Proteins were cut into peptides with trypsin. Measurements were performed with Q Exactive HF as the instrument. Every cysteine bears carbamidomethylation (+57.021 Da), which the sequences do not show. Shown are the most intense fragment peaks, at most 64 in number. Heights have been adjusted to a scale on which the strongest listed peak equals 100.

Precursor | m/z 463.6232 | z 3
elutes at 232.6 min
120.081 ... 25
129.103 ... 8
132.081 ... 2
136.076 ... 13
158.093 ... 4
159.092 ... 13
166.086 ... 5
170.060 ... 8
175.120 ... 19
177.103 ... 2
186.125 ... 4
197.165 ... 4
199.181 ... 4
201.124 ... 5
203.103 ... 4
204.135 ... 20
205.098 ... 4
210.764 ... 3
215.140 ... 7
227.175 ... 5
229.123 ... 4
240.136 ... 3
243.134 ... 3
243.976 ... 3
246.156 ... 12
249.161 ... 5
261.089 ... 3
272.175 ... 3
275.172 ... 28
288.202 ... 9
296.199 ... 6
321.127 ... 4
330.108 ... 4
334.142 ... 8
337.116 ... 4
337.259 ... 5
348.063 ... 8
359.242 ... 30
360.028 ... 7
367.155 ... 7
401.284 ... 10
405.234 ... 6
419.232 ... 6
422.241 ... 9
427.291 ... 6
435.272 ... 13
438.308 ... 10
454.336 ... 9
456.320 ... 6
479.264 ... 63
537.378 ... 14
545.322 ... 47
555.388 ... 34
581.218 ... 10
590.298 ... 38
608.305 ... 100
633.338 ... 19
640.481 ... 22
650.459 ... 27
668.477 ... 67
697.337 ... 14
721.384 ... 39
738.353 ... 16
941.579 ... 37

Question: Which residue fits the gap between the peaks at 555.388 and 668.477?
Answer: For a gap of 113.089, the match is leucine or isoleucine (L/I), with residue mass 113.084.

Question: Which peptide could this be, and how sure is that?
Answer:
* KLLVTLIEGFAGK: confident, 99%

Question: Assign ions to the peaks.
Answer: 120.081: immonium F, 129.103: y1-H2O, 177.103: internal GF-CO, 186.125: y2-H2O, 199.181: internal LL-CO, 201.124: internal VT, 204.135: y2, 205.098: internal GF, 215.140: internal TL, 227.175: internal LL, 240.136: y5++, 243.134: internal IE, 275.172: y3, 334.142: internal EGF, 337.259: b3-H2O, 422.241: y4, 427.291: internal LLVT, 454.336: b4, 479.264: y5, 537.378: b5-H2O, 555.388: b5, 590.298: y6-H2O, 608.305: y6, 640.481: a6, 650.459: b6-H2O, 668.477: b6, 721.384: y7

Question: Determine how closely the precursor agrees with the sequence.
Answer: The expected m/z is 463.6219, making the error +2.8 ppm.

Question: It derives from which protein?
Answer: Transcription factor E(Y)2 (BN1205_035355, V5B4N7, Toxoplasma gondii), residues 317 to 329.

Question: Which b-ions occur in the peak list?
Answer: b4, b5 and b6.

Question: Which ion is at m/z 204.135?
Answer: m/z 204.135: y2, the last 2 residues (GK), charge 1+.